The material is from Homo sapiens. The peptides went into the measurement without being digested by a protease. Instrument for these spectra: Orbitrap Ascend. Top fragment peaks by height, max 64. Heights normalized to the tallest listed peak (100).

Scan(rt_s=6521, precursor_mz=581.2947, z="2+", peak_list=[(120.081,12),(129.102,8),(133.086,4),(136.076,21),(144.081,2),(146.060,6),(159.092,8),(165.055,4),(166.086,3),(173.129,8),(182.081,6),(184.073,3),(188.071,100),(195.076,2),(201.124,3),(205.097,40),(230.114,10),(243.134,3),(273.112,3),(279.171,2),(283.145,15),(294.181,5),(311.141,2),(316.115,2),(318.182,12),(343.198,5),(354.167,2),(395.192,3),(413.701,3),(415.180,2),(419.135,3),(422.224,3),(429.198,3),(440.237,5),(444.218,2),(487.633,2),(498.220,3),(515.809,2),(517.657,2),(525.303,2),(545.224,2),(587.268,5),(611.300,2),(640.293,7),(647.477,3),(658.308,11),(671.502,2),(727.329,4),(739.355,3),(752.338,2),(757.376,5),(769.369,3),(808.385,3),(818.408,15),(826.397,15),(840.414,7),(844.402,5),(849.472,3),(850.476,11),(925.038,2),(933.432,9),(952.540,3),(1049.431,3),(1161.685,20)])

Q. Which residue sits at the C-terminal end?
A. W = tryptophan.

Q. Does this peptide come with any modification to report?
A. Modifications to report: none.

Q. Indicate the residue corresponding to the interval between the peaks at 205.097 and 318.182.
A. The observed gap, 113.085, agrees with the residue mass of leucine or isoleucine (L/I), 113.084.

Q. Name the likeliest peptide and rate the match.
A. TQIEDAVSLW, probability 0.99

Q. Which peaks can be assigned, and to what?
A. immonium W at 159.092 | y1 at 205.097 | b2 at 230.114 | int(EDA) at 316.115 | y2 at 318.182 | b3 at 343.198 | int(EDAV) at 415.180 | int(IEDA) at 429.198 | b5 at 587.268 | b6-H2O at 640.293 | b6 at 658.308 | b7 at 757.376 | b8-H2O at 826.397 | b8 at 844.402

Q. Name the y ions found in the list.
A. y1 and y2.